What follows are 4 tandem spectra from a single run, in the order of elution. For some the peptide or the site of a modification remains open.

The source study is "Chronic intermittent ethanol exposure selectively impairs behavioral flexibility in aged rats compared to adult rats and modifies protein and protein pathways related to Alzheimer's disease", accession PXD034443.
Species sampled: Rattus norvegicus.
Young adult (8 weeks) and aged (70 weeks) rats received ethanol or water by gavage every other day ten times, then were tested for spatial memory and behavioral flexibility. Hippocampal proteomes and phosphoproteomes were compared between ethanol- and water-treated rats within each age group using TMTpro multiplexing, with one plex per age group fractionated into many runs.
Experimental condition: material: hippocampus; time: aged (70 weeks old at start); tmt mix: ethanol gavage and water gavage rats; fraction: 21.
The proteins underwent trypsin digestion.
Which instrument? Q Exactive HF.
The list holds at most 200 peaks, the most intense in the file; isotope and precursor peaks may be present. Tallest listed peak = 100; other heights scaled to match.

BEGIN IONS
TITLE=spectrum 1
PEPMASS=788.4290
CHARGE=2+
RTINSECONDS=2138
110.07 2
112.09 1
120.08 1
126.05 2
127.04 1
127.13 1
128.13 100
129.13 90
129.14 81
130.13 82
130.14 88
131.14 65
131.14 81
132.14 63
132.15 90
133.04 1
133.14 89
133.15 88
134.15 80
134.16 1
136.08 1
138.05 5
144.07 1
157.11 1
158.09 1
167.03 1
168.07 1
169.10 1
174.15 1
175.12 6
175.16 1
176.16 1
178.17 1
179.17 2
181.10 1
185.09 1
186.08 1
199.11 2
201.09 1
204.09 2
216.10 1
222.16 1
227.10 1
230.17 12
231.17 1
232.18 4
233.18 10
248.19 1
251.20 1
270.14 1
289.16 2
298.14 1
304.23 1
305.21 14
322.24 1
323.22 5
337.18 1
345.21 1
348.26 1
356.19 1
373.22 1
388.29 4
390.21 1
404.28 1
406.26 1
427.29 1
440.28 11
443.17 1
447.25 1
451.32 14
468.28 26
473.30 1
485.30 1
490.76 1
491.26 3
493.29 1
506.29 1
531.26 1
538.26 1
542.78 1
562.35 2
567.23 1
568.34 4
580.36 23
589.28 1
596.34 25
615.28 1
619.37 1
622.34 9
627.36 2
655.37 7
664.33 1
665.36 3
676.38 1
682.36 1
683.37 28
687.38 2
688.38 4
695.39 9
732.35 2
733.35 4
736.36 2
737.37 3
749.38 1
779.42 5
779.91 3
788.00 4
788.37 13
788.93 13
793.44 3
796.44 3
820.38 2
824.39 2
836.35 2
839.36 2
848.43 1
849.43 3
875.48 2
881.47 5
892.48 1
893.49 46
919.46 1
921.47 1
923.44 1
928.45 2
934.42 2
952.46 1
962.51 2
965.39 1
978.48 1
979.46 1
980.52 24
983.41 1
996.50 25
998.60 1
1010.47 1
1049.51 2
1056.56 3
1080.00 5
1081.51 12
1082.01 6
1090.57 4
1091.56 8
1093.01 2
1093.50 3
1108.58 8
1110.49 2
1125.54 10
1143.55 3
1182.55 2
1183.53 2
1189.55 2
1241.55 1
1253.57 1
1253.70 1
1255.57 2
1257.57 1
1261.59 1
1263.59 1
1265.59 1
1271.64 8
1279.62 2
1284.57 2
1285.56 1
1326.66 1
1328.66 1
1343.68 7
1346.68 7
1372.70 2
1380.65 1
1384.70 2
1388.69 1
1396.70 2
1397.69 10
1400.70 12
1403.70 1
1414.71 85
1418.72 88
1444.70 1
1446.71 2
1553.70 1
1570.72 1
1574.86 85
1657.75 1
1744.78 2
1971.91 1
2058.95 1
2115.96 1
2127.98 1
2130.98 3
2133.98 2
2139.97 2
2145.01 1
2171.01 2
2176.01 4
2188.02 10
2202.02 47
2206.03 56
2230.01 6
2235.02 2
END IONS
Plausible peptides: {"[TMTpro]-YQSPTDEK[TMTpro]": 0.99}
Explained peaks:
* 451.32 = y1
* 580.36 = y2
* 695.39 = y3
* 796.44 = y4
* 893.49 = y5
* 447.25 = y5^2
* 980.52 = y6
* 490.76 = y6^2
* 1108.58 = y7
* 468.28 = b1
* 596.34 = b2
* 683.37 = b3
* 881.47 = b5
* 996.50 = b6
* 1125.54 = b7
* 562.35 = y2-H2O
* 390.21 = y4-NH3^2
* 875.48 = y5-H2O
* 962.51 = y6-H2O
* 1090.57 = y7-H2O
* 1091.56 = y7-NH3
* 665.36 = b3-H2O
* 978.48 = b6-H2O
* 979.46 = b6-NH3
* 440.28 = a1
* 568.34 = a2
* 655.37 = a3
* 779.42 = precursor-H2O^2
* 779.91 = precursor-NH3^2
* 443.17 = internal PTDE
* 136.08 = immonium Y
* 305.21 = whole tag
* 127.13 = tag reporter
* 128.13 = tag reporter
* 129.13 = tag reporter
* 129.14 = tag reporter
* 130.13 = tag reporter
* 130.14 = tag reporter
* 131.14 = tag reporter
* 131.14 = tag reporter
* 132.14 = tag reporter
* 132.15 = tag reporter
* 133.14 = tag reporter
* 133.15 = tag reporter
* 134.15 = tag reporter
* 134.16 = tag reporter

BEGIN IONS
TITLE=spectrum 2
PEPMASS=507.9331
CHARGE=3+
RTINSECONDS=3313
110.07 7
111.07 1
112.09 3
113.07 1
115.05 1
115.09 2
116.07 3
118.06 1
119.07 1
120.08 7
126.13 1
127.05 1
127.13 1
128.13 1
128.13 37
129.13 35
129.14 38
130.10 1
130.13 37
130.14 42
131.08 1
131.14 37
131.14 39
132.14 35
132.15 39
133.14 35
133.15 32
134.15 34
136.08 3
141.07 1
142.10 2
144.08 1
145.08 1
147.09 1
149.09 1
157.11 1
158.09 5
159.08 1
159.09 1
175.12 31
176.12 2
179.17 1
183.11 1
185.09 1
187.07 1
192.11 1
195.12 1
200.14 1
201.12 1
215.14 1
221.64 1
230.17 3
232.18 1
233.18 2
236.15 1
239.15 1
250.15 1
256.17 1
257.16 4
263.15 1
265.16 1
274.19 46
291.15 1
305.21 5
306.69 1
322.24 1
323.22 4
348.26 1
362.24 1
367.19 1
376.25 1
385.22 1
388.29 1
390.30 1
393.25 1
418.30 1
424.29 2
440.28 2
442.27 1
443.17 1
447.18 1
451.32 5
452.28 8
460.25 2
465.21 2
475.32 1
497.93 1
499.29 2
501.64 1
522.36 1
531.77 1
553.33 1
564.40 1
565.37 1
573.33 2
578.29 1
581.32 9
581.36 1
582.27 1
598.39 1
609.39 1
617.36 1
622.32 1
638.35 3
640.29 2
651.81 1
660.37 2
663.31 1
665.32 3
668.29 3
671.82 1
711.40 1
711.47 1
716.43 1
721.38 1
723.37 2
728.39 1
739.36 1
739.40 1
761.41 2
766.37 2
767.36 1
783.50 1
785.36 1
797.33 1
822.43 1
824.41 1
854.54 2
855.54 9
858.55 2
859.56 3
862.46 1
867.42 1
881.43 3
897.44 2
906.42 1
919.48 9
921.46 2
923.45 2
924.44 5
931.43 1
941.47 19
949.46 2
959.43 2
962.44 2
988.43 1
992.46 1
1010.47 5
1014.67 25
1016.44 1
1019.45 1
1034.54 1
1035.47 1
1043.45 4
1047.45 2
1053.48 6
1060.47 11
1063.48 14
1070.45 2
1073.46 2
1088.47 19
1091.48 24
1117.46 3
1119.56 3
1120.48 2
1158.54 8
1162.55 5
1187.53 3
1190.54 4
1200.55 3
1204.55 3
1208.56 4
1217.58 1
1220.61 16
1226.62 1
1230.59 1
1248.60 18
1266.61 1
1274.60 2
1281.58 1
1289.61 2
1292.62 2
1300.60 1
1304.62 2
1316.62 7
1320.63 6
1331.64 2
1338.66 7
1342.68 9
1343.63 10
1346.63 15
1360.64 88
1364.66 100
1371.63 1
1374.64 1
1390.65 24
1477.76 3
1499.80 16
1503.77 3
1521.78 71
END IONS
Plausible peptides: none found

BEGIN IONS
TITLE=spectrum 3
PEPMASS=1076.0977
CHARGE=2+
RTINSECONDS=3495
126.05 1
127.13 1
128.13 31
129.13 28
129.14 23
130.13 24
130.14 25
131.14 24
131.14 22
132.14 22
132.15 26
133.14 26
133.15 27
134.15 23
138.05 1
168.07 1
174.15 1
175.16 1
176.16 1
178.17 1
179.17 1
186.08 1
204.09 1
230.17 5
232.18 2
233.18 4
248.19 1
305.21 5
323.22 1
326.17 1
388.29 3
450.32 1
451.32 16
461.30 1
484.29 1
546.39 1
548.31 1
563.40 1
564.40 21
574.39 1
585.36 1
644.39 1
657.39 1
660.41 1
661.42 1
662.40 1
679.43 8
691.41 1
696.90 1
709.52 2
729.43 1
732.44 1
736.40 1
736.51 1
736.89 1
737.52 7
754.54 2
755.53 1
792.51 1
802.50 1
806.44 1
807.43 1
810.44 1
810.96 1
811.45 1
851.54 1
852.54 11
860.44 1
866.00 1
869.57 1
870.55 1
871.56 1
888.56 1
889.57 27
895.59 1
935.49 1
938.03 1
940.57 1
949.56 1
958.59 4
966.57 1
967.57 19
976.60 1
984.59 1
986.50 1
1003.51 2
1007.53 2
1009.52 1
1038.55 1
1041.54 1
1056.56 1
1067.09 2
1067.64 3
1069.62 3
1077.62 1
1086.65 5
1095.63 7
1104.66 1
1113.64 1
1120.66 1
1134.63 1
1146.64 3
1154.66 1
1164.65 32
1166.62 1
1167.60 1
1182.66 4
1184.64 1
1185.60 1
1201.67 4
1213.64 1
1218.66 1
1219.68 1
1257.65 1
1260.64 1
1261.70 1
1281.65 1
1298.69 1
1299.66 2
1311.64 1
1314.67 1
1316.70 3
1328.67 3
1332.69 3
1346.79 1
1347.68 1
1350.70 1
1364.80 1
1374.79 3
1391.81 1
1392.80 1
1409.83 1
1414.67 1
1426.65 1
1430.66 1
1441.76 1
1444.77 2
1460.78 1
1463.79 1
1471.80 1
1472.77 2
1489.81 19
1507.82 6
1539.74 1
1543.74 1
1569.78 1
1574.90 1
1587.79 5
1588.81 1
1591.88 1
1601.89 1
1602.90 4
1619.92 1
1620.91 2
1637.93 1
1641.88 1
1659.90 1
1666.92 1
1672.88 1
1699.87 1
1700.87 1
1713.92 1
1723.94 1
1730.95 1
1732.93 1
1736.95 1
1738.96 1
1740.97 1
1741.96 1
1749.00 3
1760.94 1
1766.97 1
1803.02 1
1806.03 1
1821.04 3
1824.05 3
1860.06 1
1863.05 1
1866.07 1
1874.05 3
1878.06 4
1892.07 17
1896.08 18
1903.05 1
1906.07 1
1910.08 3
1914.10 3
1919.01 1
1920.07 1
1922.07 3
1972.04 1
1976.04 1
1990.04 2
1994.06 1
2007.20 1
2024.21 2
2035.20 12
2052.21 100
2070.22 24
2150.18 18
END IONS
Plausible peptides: {"[TMTpro]-K[TMTpro]DDQS[Phospho]PLDIK[TMTpro]": 0.99}
Explained peaks:
* 451.32 = y1
* 564.40 = y2
* 679.43 = y3
* 792.51 = y4
* 889.57 = y5
* 1056.56 = y6
* 1299.66 = y8
* 1414.67 = y9
* 737.52 = b1
* 852.54 = b2
* 967.57 = b3
* 1095.63 = b4
* 1472.77 = b7
* 736.89 = b7^2
* 1587.79 = b8
* 1700.87 = b9
* 546.39 = y2-H2O
* 661.42 = y3-H2O
* 662.40 = y3-NH3
* 871.56 = y5-H2O
* 958.59 = y6-H3PO4
* 1038.55 = y6-H2O
* 1086.65 = y7-H3PO4
* 1166.62 = y7-H2O
* 1167.60 = y7-NH3
* 1201.67 = y8-H3PO4
* 1316.70 = y9-H3PO4
* 949.56 = b3-H2O
* 1164.65 = b5-H3PO4
* 1261.70 = b6-H3PO4
* 1374.79 = b7-H3PO4
* 1489.81 = b8-H3PO4
* 1569.78 = b8-H2O
* 1602.90 = b9-H3PO4
* 709.52 = a1
* 1067.64 = a4
* 1444.77 = a7
* 1672.88 = a9
* 1067.09 = precursor-H2O^2
* 326.17 = internal PLD
* 305.21 = whole tag
* 127.13 = tag reporter
* 128.13 = tag reporter
* 129.13 = tag reporter
* 129.14 = tag reporter
* 130.13 = tag reporter
* 130.14 = tag reporter
* 131.14 = tag reporter
* 131.14 = tag reporter
* 132.14 = tag reporter
* 132.15 = tag reporter
* 133.14 = tag reporter
* 133.15 = tag reporter
* 134.15 = tag reporter

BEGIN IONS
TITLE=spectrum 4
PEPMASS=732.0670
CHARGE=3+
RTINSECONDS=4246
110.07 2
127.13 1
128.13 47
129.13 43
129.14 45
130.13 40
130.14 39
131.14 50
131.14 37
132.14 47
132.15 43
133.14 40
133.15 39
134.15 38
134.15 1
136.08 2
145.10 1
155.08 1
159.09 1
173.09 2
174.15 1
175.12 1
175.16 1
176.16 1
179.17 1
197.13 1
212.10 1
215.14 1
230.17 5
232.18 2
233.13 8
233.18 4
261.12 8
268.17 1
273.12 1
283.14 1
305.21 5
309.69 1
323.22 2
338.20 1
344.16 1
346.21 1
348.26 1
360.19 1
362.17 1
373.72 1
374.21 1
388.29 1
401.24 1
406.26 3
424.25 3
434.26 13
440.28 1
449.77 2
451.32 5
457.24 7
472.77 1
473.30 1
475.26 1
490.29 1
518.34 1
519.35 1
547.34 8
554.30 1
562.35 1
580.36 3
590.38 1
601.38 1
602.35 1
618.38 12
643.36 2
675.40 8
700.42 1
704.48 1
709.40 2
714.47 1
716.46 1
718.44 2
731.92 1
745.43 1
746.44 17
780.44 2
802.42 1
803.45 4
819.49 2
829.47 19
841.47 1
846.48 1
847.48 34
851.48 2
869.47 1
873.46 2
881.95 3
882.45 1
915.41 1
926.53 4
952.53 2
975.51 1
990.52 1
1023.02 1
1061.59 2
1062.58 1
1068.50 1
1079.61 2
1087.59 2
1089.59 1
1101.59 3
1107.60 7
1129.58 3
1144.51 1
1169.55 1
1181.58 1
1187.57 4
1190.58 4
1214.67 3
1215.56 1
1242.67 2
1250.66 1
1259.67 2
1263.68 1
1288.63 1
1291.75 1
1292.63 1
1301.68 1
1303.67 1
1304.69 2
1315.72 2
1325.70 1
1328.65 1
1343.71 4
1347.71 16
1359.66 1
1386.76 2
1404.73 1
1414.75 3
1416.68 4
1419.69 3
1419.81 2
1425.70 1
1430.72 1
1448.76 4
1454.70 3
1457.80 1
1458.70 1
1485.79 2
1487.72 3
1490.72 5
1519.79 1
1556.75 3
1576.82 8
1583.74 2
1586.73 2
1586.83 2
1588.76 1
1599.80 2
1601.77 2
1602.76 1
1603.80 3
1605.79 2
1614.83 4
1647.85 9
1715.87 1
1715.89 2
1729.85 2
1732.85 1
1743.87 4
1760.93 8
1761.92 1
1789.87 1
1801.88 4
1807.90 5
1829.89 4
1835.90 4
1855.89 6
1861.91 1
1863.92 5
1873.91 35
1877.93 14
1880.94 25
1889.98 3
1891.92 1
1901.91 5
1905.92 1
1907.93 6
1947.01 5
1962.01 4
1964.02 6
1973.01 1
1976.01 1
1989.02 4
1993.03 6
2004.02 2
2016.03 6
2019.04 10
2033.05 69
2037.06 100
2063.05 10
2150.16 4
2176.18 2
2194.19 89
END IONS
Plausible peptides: unassigned